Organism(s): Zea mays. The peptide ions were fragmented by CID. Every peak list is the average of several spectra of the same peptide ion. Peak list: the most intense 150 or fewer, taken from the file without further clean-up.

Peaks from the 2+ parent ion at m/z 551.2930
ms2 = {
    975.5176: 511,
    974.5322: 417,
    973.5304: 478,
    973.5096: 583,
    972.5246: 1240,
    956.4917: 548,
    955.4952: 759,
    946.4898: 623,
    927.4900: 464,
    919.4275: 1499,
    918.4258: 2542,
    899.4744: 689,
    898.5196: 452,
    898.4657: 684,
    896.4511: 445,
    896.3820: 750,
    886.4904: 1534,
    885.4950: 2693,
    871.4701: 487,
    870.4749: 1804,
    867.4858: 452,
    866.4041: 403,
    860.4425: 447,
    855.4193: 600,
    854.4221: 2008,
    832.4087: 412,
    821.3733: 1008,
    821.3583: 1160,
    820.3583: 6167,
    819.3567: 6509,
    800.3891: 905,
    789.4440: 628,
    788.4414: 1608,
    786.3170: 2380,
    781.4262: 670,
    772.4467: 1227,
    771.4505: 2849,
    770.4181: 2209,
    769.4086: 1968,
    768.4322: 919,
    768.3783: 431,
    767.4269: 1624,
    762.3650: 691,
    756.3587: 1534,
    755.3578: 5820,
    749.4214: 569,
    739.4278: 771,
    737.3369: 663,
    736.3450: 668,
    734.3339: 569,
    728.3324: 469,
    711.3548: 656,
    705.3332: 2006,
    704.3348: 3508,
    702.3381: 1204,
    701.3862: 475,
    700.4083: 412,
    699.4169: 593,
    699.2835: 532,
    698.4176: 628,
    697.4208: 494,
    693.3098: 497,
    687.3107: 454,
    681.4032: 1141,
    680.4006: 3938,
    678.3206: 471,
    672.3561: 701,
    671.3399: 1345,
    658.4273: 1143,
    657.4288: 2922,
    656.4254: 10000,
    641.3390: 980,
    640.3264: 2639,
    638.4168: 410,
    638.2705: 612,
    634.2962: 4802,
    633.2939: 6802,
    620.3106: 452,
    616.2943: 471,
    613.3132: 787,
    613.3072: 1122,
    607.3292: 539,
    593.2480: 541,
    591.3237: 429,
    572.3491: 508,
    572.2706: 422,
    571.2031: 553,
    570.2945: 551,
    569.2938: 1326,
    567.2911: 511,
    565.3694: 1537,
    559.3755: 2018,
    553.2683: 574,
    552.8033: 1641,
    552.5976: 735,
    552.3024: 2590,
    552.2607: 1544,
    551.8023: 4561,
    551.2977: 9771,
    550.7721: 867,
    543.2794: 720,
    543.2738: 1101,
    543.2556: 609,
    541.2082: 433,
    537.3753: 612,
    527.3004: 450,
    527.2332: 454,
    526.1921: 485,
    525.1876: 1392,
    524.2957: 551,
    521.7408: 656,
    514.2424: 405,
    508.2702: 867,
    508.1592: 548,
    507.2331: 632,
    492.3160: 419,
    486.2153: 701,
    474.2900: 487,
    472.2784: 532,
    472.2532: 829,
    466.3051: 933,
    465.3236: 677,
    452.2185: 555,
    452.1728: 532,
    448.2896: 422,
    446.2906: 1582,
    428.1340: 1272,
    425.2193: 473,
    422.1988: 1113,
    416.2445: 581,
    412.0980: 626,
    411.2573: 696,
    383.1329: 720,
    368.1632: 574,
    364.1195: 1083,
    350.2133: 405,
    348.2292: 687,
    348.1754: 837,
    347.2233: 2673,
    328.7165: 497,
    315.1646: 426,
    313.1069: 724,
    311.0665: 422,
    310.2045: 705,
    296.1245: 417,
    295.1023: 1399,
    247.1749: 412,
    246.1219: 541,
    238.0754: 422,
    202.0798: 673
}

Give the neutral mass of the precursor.
By the relation M = (m/z − 1.00728) × 2, M is 1100.571 Da.

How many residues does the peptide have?
10 residues long.

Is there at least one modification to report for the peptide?
Nope.

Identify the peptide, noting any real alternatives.
#1 ESNDPLVTVK (99%)

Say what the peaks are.
- 347.22: y3
- 446.29: y4
- 559.38: y5
- 656.43: y6
- 328.72: y6^2+
- 771.45: y7
- 885.50: y8
- 972.52: y9
- 755.36: b7
- 638.42: y6-H2O
- 867.49: y8-H2O
- 313.11: b3-H2O
- 428.13: b4-H2O
- 525.19: b5-H2O
- 638.27: b6-H2O
- 737.34: b7-H2O
- 310.20: internal PLV
- 411.26: internal PLVT
- 348.23: y3 isotope
- 526.19: b5-H2O isotope
- 657.43: y6 isotope
- 658.43: y6 2nd isotope
- 756.36: b7 isotope
- 772.45: y7 isotope
- 886.49: y8 isotope
- 973.53: y9 isotope
- 974.53: y9 2nd isotope

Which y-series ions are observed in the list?
y3, y4, y5, y6, y7, y8 and y9.

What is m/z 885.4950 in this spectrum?
That's y8 at m/z 885.4950, in other words the last 8 residues (NDPLVTVK), charge 1+.